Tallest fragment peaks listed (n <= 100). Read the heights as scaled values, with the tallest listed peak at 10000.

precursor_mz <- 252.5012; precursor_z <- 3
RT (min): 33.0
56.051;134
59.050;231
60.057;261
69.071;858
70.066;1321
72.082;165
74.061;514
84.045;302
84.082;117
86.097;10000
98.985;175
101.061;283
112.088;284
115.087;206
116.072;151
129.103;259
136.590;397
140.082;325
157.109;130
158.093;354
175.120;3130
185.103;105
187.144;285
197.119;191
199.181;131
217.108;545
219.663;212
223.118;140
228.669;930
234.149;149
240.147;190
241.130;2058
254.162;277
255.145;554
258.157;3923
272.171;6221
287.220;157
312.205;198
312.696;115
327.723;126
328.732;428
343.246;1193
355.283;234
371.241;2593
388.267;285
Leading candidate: KKGGLPR (prob. 0.40); alternatively KKGGPLR (prob. 0.30)
Two adjacent residues could be the other way round.
Measured neutral mass: 754.482 Da
Peak annotations, assuming the first: Imm-P = 70.066, Imm-K-NH3 = 84.082, Imm-L/I = 86.097, Imm-R-NH3 = 112.088, b2²⁺ = 129.103, y2²⁺ = 136.590, y1-H2O = 157.109, y1-NH3 = 158.093, y1 = 175.120, y2-H2O = 254.162, y2-NH3 = 255.145, y2 = 272.171, a4 = 343.246, b4 = 371.241

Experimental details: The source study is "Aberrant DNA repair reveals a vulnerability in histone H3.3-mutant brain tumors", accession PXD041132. Sample species: Homo sapiens. Conditions of this sample: strain: U2OS; material: cells (histone gel bands from total extract). The protease used was trypsin. The instrument in this experiment was Q Exactive HF; ions were fragmented by HCD.